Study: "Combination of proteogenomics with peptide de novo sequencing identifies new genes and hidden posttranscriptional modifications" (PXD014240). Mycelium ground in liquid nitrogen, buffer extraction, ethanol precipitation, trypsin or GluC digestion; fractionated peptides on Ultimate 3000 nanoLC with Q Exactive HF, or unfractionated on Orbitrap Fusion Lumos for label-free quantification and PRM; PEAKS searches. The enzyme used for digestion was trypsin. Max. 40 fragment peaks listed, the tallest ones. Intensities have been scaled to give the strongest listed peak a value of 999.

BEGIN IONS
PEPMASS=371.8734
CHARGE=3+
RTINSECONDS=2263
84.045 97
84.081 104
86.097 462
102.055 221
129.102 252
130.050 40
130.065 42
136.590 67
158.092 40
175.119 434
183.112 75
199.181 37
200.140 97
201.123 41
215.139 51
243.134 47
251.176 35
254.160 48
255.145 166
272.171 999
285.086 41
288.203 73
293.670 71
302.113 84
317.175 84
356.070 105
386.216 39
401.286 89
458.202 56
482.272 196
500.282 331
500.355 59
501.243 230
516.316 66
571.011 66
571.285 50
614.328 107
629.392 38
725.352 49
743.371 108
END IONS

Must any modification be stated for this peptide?
No, there is none to report.

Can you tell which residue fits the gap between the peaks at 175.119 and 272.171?
The gap amounts to 97.052; the matching residue is proline (P) at residue mass 97.053.

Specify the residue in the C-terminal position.
Arginine [R].

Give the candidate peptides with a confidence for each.
AKWDLEVPR, 0.98

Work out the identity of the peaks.
- 84.05: imm E-H2O
- 84.08: imm K-NH3
- 86.10: imm L/I
- 102.06: imm E
- 136.59: y2++
- 158.09: y1-NH3
- 175.12: y1
- 183.11: b2-NH3
- 200.14: b2
- 215.14: LE-CO internal
- 243.13: LE internal
- 254.16: y2-H2O
- 255.15: y2-NH3
- 272.17: y2
- 302.11: WD internal
- 386.22: b3
- 482.27: y4-H2O
- 500.28: y4
- 501.24: b4
- 614.33: b5
- 743.37: b6

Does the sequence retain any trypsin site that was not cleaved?
1; cleavage was missed after K2.